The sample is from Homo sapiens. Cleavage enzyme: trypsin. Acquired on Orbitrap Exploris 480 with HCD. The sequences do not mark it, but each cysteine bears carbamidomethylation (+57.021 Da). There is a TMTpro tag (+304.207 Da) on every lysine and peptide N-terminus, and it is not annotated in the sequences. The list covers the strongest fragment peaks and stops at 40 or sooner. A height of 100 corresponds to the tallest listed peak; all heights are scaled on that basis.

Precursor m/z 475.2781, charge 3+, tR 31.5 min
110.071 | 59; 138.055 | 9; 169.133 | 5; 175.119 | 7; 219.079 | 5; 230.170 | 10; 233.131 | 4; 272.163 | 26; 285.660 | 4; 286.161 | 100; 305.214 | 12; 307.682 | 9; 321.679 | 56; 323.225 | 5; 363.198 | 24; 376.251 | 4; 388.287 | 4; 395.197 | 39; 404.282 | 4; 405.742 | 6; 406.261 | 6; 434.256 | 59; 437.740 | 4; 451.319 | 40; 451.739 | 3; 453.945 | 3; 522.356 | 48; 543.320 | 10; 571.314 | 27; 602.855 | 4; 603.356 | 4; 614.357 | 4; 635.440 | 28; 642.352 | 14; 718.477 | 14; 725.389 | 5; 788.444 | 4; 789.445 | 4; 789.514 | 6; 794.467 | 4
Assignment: EHAM[Oxidation]LAK (confidence 99%)
PTMs: oxidation on M4; Molecular formula: C50[13C]14H108N12[15N]4O17S; Intensity explained: 79%; Backbone bonds with an ion: 6 of 6; Neutral mass: 1422.812 Da; Order not fixed by the main ion series: none
Fragment assignments: 110.071: H immonium | 219.079: int AM[Oxidation] | 286.161: b2++ | 305.214: cleaved tag | 321.679: b3++ | 395.197: b4++ | 406.261: a1+ | 434.256: b1+ | 451.319: y1+ | 451.739: b5++ | 453.945: p-CH4SO+++ | 522.356: y2+ | 543.320: a2+ | 571.314: b2+ | 614.357: a3+ | 635.440: y3+ | 642.352: b3+ | 718.477: y4-CH4SO+ | 725.389: b4-CH4SO+ | 789.514: y5-CH4SO+